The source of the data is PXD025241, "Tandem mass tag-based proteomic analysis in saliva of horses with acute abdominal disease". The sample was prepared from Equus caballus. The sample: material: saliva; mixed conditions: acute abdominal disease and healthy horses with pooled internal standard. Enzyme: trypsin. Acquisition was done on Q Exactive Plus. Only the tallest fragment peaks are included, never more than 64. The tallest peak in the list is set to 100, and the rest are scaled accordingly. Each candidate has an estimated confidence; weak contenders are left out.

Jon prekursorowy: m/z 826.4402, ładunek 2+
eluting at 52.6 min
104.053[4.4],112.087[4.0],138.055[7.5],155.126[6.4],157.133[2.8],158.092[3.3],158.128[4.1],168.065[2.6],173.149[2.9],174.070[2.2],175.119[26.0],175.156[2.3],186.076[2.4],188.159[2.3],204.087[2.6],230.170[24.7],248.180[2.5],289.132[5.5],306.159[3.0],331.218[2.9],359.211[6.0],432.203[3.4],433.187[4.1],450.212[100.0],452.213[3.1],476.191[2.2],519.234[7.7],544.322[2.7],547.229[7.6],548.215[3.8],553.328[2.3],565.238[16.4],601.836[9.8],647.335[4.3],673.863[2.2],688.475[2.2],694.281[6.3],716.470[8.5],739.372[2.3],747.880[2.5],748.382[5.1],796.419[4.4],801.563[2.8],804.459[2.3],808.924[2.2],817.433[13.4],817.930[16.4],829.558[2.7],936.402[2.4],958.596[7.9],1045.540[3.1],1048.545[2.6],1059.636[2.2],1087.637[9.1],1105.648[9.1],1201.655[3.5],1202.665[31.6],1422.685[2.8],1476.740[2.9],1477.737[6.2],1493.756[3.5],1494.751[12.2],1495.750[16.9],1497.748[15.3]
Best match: [+229.1629]-EK[+229.1629]IEEN[+0.9840]GSMR
Probability: 99%
Modifications: a TMT 6/10/11-plex tag on the N-terminus, a TMT 6/10/11-plex tag on K2 and deamidation on N6 | Elemental formula: C63[13C]8H120N16[15N]2O24S | Precursor neutral mass: 1650.866 Da | Stretches of unproven order: G7-S8
Explained peaks: 104.053 -> immonium M, 112.087 -> immonium R-NH3, 158.092 -> y1-NH3, 175.119 -> y1, 230.170 -> tag ion, 289.132 -> y2-NH3, 306.159 -> y2, 331.218 -> a1, 359.211 -> b1, 432.203 -> y4-H2O, 433.187 -> y4-NH3, 450.212 -> y4, 544.322 -> b5(2+), 547.229 -> y5-H2O, 548.215 -> y5-NH3, 565.238 -> y5, 601.836 -> b6(2+), 647.335 -> y9(2+), 673.863 -> b8(2+), 688.475 -> a2, 694.281 -> y6, 716.470 -> b2, 801.563 -> a3, 817.433 -> prec-H2O(2+), 817.930 -> prec-NH3(2+), 829.558 -> b3, 936.402 -> y8, 958.596 -> b4, 1059.636 -> a5, 1087.637 -> b5, 1202.665 -> b6